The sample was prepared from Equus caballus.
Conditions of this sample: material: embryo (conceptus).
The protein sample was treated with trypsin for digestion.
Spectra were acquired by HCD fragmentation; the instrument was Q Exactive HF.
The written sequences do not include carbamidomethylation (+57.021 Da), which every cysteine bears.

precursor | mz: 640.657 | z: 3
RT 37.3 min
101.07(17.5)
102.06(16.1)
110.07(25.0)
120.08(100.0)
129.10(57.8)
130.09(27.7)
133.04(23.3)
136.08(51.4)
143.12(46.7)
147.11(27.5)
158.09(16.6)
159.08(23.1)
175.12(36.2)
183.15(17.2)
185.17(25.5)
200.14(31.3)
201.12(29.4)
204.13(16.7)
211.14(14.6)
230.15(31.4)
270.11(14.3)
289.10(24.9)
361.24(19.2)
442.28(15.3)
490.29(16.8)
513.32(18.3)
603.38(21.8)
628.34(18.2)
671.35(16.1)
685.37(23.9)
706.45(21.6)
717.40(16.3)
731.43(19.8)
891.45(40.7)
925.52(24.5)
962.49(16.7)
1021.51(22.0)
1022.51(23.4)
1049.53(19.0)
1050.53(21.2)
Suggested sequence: VLCQGLAESACQLETLK
Estimated confidence: 99%
Formula: C80H138N22O28S2
Theoretical neutral mass: 1918.9492 Da
Backbone bonds with an ion: 9 of 16
From protein: Ribonuclease inhibitor (RNH1, A0A3Q2GW51)
Precursor neutral mass: 1918.949 Da
Order not shown by the fragments: V1-L6, A7-E8, T15-L16
Fragment matches: y1-H2O at 129.10 | y7 at 891.45 | y1-NH3 at 130.09 | y1 at 147.11 | a2 at 185.17 | Imm-C(cam) at 133.04 | y5 at 603.38 | y9 13C at 1050.53 | y6 at 731.43 | y3 at 361.24 | y9 at 1049.53 | Imm-Q at 101.07 | y4 at 490.29 | y8 at 962.49 | b6 at 671.35 | Imm-E at 102.06